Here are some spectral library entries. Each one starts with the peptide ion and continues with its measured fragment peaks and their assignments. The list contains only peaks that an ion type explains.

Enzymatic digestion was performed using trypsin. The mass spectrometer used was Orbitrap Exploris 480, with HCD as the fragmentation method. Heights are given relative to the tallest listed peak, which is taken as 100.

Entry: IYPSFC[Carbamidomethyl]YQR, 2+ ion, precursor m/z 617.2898
moz 120.080 | i 4 | assignment F immonium
moz 136.075 | i 52 | assignment Y immonium
moz 157.097 | i 11 | assignment int PS-CO
moz 158.092 | i 1 | assignment y1-NH3
moz 167.081 | i 3 | assignment int PS-H2O
moz 175.118 | i 7 | assignment y1
moz 185.092 | i 15 | assignment int PS
moz 249.159 | i 45 | assignment a2
moz 277.154 | i 7 | assignment b2
moz 286.149 | i 1 | assignment y2-NH3
moz 303.175 | i 1 | assignment y2
moz 314.149 | i 3 | assignment int PSF-H2O
moz 332.157 | i 2 | assignment int PSF
moz 387.171 | i 2 | assignment y5^2+
moz 449.212 | i 1 | assignment y3-NH3
moz 466.239 | i 7 | assignment y3
moz 470.210 | i 2 | assignment y7-H2O^2+
moz 470.703 | i 1 | assignment y7-NH3^2+
moz 479.214 | i 50 | assignment y7^2+
moz 492.188 | i 2 | assignment int PSFC[Carbamidomethyl]
moz 560.747 | i 3 | assignment y8^2+
moz 609.241 | i 1 | assignment y4-NH3
moz 626.270 | i 17 | assignment y4
moz 655.252 | i 1 | assignment int PSFC[Carbamidomethyl]Y
moz 773.338 | i 33 | assignment y5
moz 783.314 | i 2 | assignment int PSFC[Carbamidomethyl]YQ
moz 842.357 | i 4 | assignment y6-H2O
moz 843.350 | i 1 | assignment y6-NH3
moz 860.369 | i 58 | assignment y6
moz 939.413 | i 3 | assignment y7-H2O
moz 940.400 | i 4 | assignment y7-NH3
moz 957.422 | i 100 | assignment y7
moz 1120.484 | i 3 | assignment y8
Estimated confidence: 0.99

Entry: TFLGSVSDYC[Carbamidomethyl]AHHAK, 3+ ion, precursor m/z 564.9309
moz 110.071 | i 4 | assignment H immonium
moz 120.081 | i 20 | assignment F immonium
moz 129.102 | i 6 | assignment y1-H2O
moz 130.086 | i 2 | assignment y1-NH3
moz 133.043 | i 1 | assignment C(cam) immonium
moz 136.075 | i 4 | assignment Y immonium
moz 143.118 | i 1 | assignment int LG-CO
moz 145.061 | i 3 | assignment int GS
moz 147.113 | i 4 | assignment y1
moz 159.113 | i 9 | assignment int SV-CO
moz 171.112 | i 6 | assignment int LG
moz 187.108 | i 4 | assignment int SV
moz 201.123 | i 1 | assignment y2-NH3
moz 209.103 | i 4 | assignment int AH
moz 218.150 | i 7 | assignment y2
moz 221.128 | i 100 | assignment a2
moz 226.118 | i 8 | assignment int GSV-H2O
moz 233.164 | i 5 | assignment int FL-CO
moz 240.134 | i 7 | assignment int LGS-H2O
moz 244.129 | i 2 | assignment int GSV
moz 249.123 | i 29 | assignment b2
moz 258.145 | i 8 | assignment int LGS
moz 261.160 | i 1 | assignment int FL
moz 275.125 | i 2 | assignment int HH
moz 331.160 | i 2 | assignment int GSVS
moz 355.208 | i 10 | assignment y3
moz 362.207 | i 1 | assignment b3
moz 443.702 | i 3 | assignment y7^2+
moz 492.267 | i 6 | assignment y4
moz 501.216 | i 2 | assignment y8^2+
moz 506.192 | i 2 | assignment int C[Carbamidomethyl]AHH
moz 535.727 | i 1 | assignment y9-H2O^2+
moz 544.732 | i 9 | assignment y9^2+
moz 563.305 | i 5 | assignment y5
moz 594.267 | i 4 | assignment y10^2+
moz 628.778 | i 2 | assignment y11-H2O^2+
moz 637.781 | i 5 | assignment y11^2+
moz 657.288 | i 3 | assignment y12-H2O^2+
moz 666.293 | i 13 | assignment y12^2+
moz 713.830 | i 2 | assignment y13-H2O^2+
moz 722.835 | i 7 | assignment y13^2+
moz 723.335 | i 17 | assignment y6
moz 886.397 | i 10 | assignment y7
moz 1001.423 | i 10 | assignment y8
moz 1070.446 | i 3 | assignment y9-H2O
moz 1088.455 | i 28 | assignment y9
moz 1187.525 | i 2 | assignment y10
moz 1274.558 | i 1 | assignment y11
moz 1275.557 | i 2 | assignment y11 13C
moz 1331.576 | i 2 | assignment y12
Estimated confidence: 0.99

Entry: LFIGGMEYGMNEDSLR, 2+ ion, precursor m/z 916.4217
moz 120.081 | i 36 | assignment F immonium
moz 136.075 | i 12 | assignment Y immonium
moz 175.119 | i 17 | assignment y1
moz 228.134 | i 11 | assignment int IGG
moz 233.165 | i 71 | assignment a2
moz 261.160 | i 72 | assignment b2
moz 359.176 | i 7 | assignment int IGGM
moz 375.234 | i 15 | assignment y3
moz 490.260 | i 6 | assignment y4
moz 619.306 | i 7 | assignment y5
moz 716.322 | i 6 | assignment y6-NH3
moz 733.349 | i 11 | assignment y6
moz 864.392 | i 12 | assignment y7
moz 921.409 | i 60 | assignment y8
moz 1084.470 | i 62 | assignment y9
moz 1213.510 | i 46 | assignment y10
moz 1344.564 | i 12 | assignment y11
moz 1401.565 | i 26 | assignment y12
moz 1458.594 | i 100 | assignment y13
moz 1571.681 | i 24 | assignment y14
Estimated confidence: 0.99

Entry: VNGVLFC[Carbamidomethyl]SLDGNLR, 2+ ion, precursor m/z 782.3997
moz 120.081 | i 5 | assignment F immonium
moz 129.102 | i 3 | assignment int GV-CO
moz 133.043 | i 3 | assignment C(cam) immonium
moz 157.097 | i 2 | assignment int GV
moz 172.071 | i 8 | assignment int NG
moz 175.119 | i 7 | assignment y1
moz 185.165 | i 2 | assignment int VL-CO
moz 186.123 | i 2 | assignment a2
moz 197.092 | i 4 | assignment b2-NH3
moz 213.159 | i 2 | assignment int VL
moz 214.118 | i 17 | assignment b2
moz 233.165 | i 3 | assignment int LF-CO
moz 243.145 | i 5 | assignment a3
moz 253.129 | i 9 | assignment b3-H2O
moz 254.114 | i 4 | assignment b3-NH3
moz 261.160 | i 3 | assignment int LF
moz 270.181 | i 5 | assignment int GVL
moz 271.140 | i 80 | assignment b3
moz 288.203 | i 3 | assignment y2
moz 308.105 | i 2 | assignment int FC[Carbamidomethyl]
moz 342.213 | i 14 | assignment a4
moz 352.198 | i 7 | assignment b4-H2O
moz 353.181 | i 6 | assignment b4-NH3
moz 370.208 | i 13 | assignment b4
moz 384.224 | i 10 | assignment int NGVL
moz 385.222 | i 2 | assignment y3-NH3
moz 421.189 | i 2 | assignment int LFC[Carbamidomethyl]
moz 455.297 | i 3 | assignment a5
moz 459.267 | i 38 | assignment y4
moz 466.266 | i 3 | assignment b5-NH3
moz 467.723 | i 2 | assignment y8^2+
moz 476.181 | i 1 | assignment int C[Carbamidomethyl]SLD
moz 483.292 | i 2 | assignment b5
moz 541.258 | i 1 | assignment y9^2+
moz 557.265 | i 1 | assignment y5-NH3
moz 574.294 | i 11 | assignment y5
moz 597.800 | i 2 | assignment y10^2+
moz 613.333 | i 1 | assignment b6-NH3
moz 687.377 | i 10 | assignment y6
moz 773.393 | i 2 | assignment parent-H2O^2+
moz 773.885 | i 2 | assignment parent-NH3^2+
moz 774.410 | i 34 | assignment y7
moz 916.430 | i 2 | assignment y8-H2O
moz 917.408 | i 5 | assignment y8-NH3
moz 934.439 | i 63 | assignment y8
moz 1063.493 | i 2 | assignment y9-H2O
moz 1064.482 | i 2 | assignment y9-NH3
moz 1081.507 | i 99 | assignment y9
moz 1176.580 | i 2 | assignment y10-H2O
moz 1194.591 | i 100 | assignment y10
moz 1293.658 | i 6 | assignment y11
moz 1350.682 | i 18 | assignment y12
moz 1464.721 | i 3 | assignment y13
Estimated confidence: 0.99